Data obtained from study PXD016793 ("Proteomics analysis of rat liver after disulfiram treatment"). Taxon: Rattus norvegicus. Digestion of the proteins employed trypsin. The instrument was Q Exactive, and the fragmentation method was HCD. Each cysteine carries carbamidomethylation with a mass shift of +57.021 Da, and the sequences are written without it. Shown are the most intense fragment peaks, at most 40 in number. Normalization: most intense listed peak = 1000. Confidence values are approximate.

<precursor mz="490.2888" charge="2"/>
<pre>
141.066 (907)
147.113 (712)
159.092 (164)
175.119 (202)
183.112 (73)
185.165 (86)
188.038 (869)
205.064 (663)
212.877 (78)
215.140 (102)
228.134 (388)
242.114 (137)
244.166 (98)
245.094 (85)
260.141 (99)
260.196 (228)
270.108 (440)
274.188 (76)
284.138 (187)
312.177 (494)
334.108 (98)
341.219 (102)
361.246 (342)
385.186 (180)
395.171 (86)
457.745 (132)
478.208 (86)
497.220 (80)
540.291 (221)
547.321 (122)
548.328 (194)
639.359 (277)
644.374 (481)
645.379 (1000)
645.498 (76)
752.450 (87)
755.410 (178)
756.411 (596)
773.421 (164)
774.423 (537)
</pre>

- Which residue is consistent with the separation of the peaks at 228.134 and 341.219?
  Difference 113.085, in line with leucine or isoleucine (L/I) (residue mass 113.084).

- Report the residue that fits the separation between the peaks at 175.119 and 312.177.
  The distance between the peaks is 137.058, which fits the residue mass of histidine (H), 137.059.

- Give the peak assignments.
  y1: 175.119
b3: 228.134
y2: 312.177
b4: 341.219
y4: 540.291
y5: 639.359
y6: 752.450

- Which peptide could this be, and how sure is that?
  GGLLVIDHR
Confidence: almost certain

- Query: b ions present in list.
  b3 and b4.